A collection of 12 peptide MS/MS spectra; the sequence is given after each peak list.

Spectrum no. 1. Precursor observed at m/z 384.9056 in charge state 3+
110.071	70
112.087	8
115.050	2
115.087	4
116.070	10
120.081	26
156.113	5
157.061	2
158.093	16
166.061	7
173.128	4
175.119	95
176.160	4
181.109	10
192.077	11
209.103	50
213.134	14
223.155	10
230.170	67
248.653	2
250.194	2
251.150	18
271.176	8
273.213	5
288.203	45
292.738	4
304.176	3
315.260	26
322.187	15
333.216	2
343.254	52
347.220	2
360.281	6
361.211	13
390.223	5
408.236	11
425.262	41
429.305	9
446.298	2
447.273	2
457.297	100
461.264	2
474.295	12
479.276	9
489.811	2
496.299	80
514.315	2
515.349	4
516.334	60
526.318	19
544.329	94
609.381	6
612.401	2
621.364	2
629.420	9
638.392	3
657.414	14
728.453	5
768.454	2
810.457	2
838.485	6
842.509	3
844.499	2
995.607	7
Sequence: [+229.1629]-INSLAHLR (confidence 99%)
Theoretical neutral mass: 1151.6978 Da; Precursor neutral mass: 1151.695 Da; Order taken from the database: none
Peaks accounted for:
ion	m/z
imm(H)	110.071
imm(R-NH3)	112.087
y1-NH3	158.093
y1	175.119
AH-CO internal	181.109
AH internal	209.103
y3(2+)	213.134
HL-CO internal	223.155
whole tag	230.170
y4(2+)	248.653
HL internal	251.150
y2-NH3	271.176
y2	288.203
a1	315.260
LAH internal	322.187
b1	343.254
y3-NH3	408.236
y3	425.262
a2	429.305
b2	457.297
y4-NH3	479.276
y4	496.299
a3	516.334
b3-H2O	526.318
b3	544.329
y5	609.381
a4	629.420
b4	657.414
b5	728.453
y7	810.457

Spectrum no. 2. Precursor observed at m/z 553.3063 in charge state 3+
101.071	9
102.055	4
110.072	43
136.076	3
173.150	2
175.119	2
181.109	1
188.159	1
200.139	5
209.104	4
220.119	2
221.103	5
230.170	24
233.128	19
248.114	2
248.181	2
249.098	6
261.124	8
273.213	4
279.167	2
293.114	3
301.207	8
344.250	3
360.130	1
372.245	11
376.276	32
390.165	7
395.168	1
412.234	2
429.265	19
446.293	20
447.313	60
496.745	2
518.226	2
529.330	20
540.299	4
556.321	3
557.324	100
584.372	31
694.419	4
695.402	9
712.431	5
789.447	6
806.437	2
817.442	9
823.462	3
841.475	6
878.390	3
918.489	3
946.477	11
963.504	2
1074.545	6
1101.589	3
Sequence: [+229.1629]-AAGQPYEQHAK[+229.1629] (confidence 99%)
Theoretical neutral mass: 1656.8989 Da; Precursor neutral mass: 1656.897 Da; Order taken from the database: P5-Y6
Peaks accounted for:
ion	m/z
imm(Q)	101.071
imm(E)	102.055
imm(H)	110.072
imm(Y)	136.076
HA-CO internal	181.109
HA internal	209.104
whole tag	230.170
PY-CO internal	233.128
PY internal	261.124
a1	273.213
YE internal	293.114
b1	301.207
a2	344.250
b2	372.245
y1	376.276
PYE internal	390.165
EQH internal	395.168
y5-H2O(2+)	412.234
b3	429.265
y2	447.313
QPYE internal	518.226
a4	529.330
b4-NH3	540.299
b4	557.324
y3	584.372
y4-H2O	694.419
y4-NH3	695.402
y4	712.431
a6	789.447
b6	817.442
y5-H2O	823.462
y5	841.475
a7	918.489
b7	946.477
b8	1074.545
y7	1101.589

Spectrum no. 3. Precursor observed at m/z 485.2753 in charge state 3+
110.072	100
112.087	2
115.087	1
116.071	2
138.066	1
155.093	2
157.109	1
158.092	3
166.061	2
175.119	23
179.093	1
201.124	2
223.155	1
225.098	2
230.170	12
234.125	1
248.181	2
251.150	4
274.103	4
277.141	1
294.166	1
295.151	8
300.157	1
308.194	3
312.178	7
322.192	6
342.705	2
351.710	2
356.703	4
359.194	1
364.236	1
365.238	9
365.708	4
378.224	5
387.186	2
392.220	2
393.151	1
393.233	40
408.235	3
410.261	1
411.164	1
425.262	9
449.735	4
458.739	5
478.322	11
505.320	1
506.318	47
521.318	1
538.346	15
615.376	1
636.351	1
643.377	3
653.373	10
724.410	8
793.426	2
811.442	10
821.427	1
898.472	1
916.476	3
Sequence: [+229.1629]-YIHSADIIHR (confidence 99%)
Theoretical neutral mass: 1452.8040 Da; Precursor neutral mass: 1452.804 Da; Order taken from the database: none
Peaks accounted for:
ion	m/z
imm(H)	110.072
imm(R-NH3)	112.087
y1-H2O	157.109
y1-NH3	158.092
y1	175.119
IH-CO internal	223.155
HS internal	225.098
whole tag	230.170
IH internal	251.150
SAD internal	274.103
y2-H2O	294.166
y2-NH3	295.151
ADI internal	300.157
y2	312.178
b3(2+)	322.192
b4-H2O(2+)	356.703
IIH internal	364.236
a1	365.238
b4(2+)	365.708
SADI internal	387.186
b5-H2O(2+)	392.220
b1	393.233
y3-NH3	408.235
HSAD internal	411.164
y3	425.262
b6-H2O(2+)	449.735
b6(2+)	458.739
a2	478.322
b2	506.318
y4-NH3	521.318
y4	538.346
a3	615.376
y5-NH3	636.351
b3	643.377
y5	653.373
y6	724.410
y7-H2O	793.426
y7	811.442
b6	916.476

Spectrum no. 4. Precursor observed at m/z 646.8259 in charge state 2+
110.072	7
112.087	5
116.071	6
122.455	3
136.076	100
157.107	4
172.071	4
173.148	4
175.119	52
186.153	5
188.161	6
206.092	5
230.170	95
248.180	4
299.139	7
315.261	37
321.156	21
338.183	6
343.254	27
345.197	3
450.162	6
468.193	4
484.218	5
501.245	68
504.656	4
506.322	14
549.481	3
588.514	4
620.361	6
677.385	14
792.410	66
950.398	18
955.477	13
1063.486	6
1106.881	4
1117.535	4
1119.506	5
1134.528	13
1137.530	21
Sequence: [+229.1629]-IYNGDYYR (confidence 99%)
Theoretical neutral mass: 1291.6400 Da; Precursor neutral mass: 1291.637 Da; Order taken from the database: none
Peaks accounted for:
ion	m/z
imm(R-NH3)	112.087
imm(Y)	136.076
y1-H2O	157.107
NG internal	172.071
y1	175.119
whole tag	230.170
a1	315.261
y2-NH3	321.156
y2	338.183
b1	343.254
YNGD internal	450.162
y3-NH3	484.218
y3	501.245
b2	506.322
b3	620.361
b4	677.385
b5	792.410
y7	950.398
b6	955.477

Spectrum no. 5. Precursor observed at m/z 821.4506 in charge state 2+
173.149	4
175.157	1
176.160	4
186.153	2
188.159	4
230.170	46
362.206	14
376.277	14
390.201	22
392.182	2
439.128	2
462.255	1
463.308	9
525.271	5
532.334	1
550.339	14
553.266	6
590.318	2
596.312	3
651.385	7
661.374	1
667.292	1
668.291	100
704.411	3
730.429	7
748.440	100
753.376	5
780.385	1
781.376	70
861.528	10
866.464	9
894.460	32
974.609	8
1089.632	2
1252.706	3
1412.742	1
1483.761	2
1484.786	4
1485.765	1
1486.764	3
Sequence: [+229.1629]-C[+57.0215]YDLIPTSSK[+229.1629] (confidence 99%)
Theoretical neutral mass: 1640.8849 Da; Precursor neutral mass: 1640.887 Da; Order taken from the database: none
Peaks accounted for:
ion	m/z
whole tag	230.170
a1	362.206
y1	376.277
b1	390.201
YDL internal	392.182
y2	463.308
a2	525.271
y3-H2O	532.334
y3	550.339
b2	553.266
y4	651.385
b3	668.291
y5-H2O	730.429
y5	748.440
a4	753.376
b4	781.376
y6	861.528
a5	866.464
b5	894.460
y7	974.609
y8	1089.632
y9	1252.706

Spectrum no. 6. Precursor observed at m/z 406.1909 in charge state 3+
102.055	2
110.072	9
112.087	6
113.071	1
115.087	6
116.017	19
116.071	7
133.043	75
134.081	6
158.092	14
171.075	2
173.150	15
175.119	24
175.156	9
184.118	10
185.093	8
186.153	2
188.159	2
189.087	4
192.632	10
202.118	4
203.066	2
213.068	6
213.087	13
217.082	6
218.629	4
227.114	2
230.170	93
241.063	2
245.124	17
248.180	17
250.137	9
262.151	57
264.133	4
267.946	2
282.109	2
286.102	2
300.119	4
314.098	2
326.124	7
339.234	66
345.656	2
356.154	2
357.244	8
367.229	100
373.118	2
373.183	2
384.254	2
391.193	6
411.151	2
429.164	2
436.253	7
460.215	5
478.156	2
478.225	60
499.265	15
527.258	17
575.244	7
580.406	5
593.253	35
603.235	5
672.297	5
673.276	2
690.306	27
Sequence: [+229.1629]-HC[+57.0215]PDSESR (confidence 99%)
Theoretical neutral mass: 1215.5505 Da; Precursor neutral mass: 1215.551 Da; Order taken from the database: none
Peaks accounted for:
ion	m/z
imm(E)	102.055
imm(H)	110.072
imm(R-NH3)	112.087
imm(C(cam))	133.043
y1-NH3	158.092
y1	175.119
b1(2+)	184.118
PD-CO internal	185.093
SE-CO internal	189.087
DS internal	203.066
PD internal	213.087
SE internal	217.082
whole tag	230.170
y2-NH3	245.124
y2	262.151
b2(2+)	264.133
PDS-H2O internal	282.109
PDS internal	300.119
a1	339.234
y6(2+)	345.656
b1	367.229
C[+57.0215]PD internal	373.118
y3-H2O	373.183
y3	391.193
PDSE internal	429.164
y4-H2O	460.215
y4	478.225
a2	499.265
b2	527.258
y5-H2O	575.244
y5	593.253
y6-H2O	672.297
y6-NH3	673.276
y6	690.306

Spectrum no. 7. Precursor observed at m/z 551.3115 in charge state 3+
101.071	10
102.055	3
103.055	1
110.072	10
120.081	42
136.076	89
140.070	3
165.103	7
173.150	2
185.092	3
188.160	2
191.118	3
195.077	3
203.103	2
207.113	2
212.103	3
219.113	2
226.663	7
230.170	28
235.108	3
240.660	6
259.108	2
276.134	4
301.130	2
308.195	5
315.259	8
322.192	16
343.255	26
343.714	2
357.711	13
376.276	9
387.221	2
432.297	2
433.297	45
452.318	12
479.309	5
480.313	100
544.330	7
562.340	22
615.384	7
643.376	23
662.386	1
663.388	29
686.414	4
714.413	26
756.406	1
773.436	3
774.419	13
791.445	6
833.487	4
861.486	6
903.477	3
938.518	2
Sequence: [+229.1629]-LHYAFQTEGK[+229.1629] (confidence 99%)
Theoretical neutral mass: 1650.9135 Da; Precursor neutral mass: 1650.913 Da; Order taken from the database: none
Peaks accounted for:
ion	m/z
imm(Q)	101.071
imm(E)	102.055
imm(H)	110.072
imm(F)	120.081
imm(Y)	136.076
AF-CO internal	191.118
YA-CO internal	207.113
AF internal	219.113
whole tag	230.170
YA internal	235.108
b2(2+)	240.660
FQ internal	276.134
HY internal	301.130
a1	315.259
b3(2+)	322.192
b1	343.255
b4(2+)	357.711
y1	376.276
y5-H2O(2+)	387.221
y2	433.297
a2	452.318
b2	480.313
y3-H2O	544.330
y3	562.340
a3	615.384
b3	643.376
y4	663.388
a4	686.414
b4	714.413
y5-H2O	773.436
y5-NH3	774.419
y5	791.445
a5	833.487
b5	861.486
y6	938.518

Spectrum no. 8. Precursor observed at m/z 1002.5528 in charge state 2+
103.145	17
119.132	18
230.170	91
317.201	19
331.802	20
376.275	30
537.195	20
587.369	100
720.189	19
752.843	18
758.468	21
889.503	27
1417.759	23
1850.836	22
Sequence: [+229.1629]-SLLSQMLHYDPNK[+229.1629] (confidence 90%)
Theoretical neutral mass: 2003.0916 Da; Precursor neutral mass: 2003.091 Da; Order taken from the database: L2-Q5, L7-D10, P11-N12
Peaks accounted for:
ion	m/z
whole tag	230.170
b1	317.201
y1	376.275
y3	587.369
b5	758.468
b6	889.503
b10	1417.759

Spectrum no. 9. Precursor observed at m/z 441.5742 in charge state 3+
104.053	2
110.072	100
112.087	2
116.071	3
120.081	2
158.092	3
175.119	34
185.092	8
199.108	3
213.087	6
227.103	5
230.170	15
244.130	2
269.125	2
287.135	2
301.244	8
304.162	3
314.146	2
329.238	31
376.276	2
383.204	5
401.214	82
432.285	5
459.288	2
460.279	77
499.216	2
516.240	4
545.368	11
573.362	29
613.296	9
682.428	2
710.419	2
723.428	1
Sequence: [+229.1629]-VMIHPDPER (confidence 99%)
Theoretical neutral mass: 1321.7015 Da; Precursor neutral mass: 1321.701 Da; Order taken from the database: none
Peaks accounted for:
ion	m/z
imm(M)	104.053
imm(H)	110.072
imm(R-NH3)	112.087
y1-NH3	158.092
y1	175.119
PD-CO internal	185.092
PE-CO internal	199.108
PD internal	213.087
PE internal	227.103
whole tag	230.170
y2-NH3	287.135
a1	301.244
y2	304.162
b1	329.238
y3-H2O	383.204
y3	401.214
a2	432.285
b2	460.279
y4-NH3	499.216
y4	516.240
a3	545.368
b3	573.362
y5	613.296
a4	682.428
b4	710.419

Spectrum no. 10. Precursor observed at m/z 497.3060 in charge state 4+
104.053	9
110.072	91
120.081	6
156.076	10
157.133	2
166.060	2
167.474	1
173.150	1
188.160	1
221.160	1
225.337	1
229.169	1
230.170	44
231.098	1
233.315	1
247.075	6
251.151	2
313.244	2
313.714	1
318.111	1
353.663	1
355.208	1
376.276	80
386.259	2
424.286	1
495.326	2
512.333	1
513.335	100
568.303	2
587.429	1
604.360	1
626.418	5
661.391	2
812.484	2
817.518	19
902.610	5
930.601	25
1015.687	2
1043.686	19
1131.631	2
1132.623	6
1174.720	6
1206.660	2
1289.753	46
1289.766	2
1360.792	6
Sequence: [+229.1629]-K[+229.1629]TELIMDAIHK[+229.1629] (confidence 99%)
Theoretical neutral mass: 1985.1952 Da; Precursor neutral mass: 1985.195 Da; Order taken from the database: T2-E3
Peaks accounted for:
ion	m/z
imm(M)	104.053
imm(H)	110.072
whole tag	230.170
TE internal	231.098
MD internal	247.075
IH internal	251.151
y3(2+)	313.714
MDA internal	318.111
y1	376.276
y2-H2O	495.326
y2	513.335
b1	587.429
y3	626.418
y5	812.484
b3	817.518
a4	902.610
b4	930.601
a5	1015.687
b5	1043.686
b6	1174.720
b7	1289.753
b8	1360.792

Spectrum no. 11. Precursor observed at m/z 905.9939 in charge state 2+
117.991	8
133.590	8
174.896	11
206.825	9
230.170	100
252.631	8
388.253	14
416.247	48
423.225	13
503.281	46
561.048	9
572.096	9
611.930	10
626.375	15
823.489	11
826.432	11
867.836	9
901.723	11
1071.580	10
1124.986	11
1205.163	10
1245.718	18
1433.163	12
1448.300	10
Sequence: [+229.1629]-WSPPEVLM[+15.9949]YSK[+229.1629] (confidence 90%)
Theoretical neutral mass: 1809.9741 Da; Precursor neutral mass: 1809.973 Da; Order taken from the database: P3-E5, V6-M8, Y9-K11
Peaks accounted for:
ion	m/z
whole tag	230.170
a1	388.253
b1	416.247
PPEV internal	423.225
b2	503.281
y3	626.375
b5	826.432

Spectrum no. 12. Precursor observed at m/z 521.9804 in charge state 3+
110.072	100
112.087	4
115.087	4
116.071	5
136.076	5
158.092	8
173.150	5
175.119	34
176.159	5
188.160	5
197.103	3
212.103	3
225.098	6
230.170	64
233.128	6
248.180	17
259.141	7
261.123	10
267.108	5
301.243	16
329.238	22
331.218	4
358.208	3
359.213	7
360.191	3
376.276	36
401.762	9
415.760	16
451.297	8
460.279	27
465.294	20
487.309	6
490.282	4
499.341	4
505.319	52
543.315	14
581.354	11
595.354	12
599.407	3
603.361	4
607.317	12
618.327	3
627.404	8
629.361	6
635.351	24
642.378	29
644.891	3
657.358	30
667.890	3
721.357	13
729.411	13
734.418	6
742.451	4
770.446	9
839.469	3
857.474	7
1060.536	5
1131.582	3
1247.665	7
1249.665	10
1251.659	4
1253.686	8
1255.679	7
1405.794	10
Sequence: [+229.1629]-ENK[+229.1629]VPYVTR (confidence 99%)
Theoretical neutral mass: 1562.9186 Da; Precursor neutral mass: 1562.919 Da; Order taken from the database: N2-K3, P5-Y6
Peaks accounted for:
ion	m/z
imm(R-NH3)	112.087
imm(Y)	136.076
y1-NH3	158.092
y1	175.119
whole tag	230.170
y2-NH3	259.141
a1	331.218
y3-NH3	358.208
b1	359.213
b3(2+)	415.760
b4(2+)	465.294
b6(2+)	595.354
y8(2+)	603.361
y5-NH3	618.327
y5	635.351
b7(2+)	644.891
y6	734.418

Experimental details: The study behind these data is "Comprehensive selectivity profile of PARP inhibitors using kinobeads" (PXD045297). The sample under study is from Homo sapiens. The proteins were cleaved with trypsin.